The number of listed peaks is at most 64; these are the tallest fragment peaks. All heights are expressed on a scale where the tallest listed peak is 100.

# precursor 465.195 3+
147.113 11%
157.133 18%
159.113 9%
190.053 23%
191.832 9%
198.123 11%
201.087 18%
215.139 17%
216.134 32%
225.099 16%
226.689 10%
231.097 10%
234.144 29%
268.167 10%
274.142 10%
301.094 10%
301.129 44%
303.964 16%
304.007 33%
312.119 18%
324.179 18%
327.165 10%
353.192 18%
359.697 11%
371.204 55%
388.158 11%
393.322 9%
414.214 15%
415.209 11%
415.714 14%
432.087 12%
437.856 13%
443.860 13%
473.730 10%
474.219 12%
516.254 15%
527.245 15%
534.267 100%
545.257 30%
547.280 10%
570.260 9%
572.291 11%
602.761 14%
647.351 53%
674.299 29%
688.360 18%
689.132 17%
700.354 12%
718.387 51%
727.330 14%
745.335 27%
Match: [+42.0106]-M[+15.9949]EEHFDERDK
Confidence: high, 90%
Modified residues: acetylation on the N-terminus and oxidation on M1
Calculated monoisotopic mass: 1392.5616 Da
Matched intensity: 9%
Protein match: Serine/threonine-protein kinase DCLK1a isoform X1 (dclk1a, A0AC58GK97)
Species: Danio rerio
Stretches of unproven order: H4-D6, E7-D9
Peak labels:
m/z 147.113: y1
m/z 190.053: b1
m/z 274.142: y4^2+
m/z 443.860: parent-CH4SO^3+
m/z 473.730: y7^2+
m/z 547.280: y4
m/z 602.761: y9^2+

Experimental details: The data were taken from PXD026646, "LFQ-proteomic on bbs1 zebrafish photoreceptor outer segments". The sample material stems from Danio rerio. Sample conditions: material: photoreceptor outer segments (retina); genotype: bbs1 knockout; time: adult, 5 months; extract: sucrose gradient enriched outer segments. The proteins underwent trypsin digestion. Data were collected with HCD fragmentation on Q Exactive HF.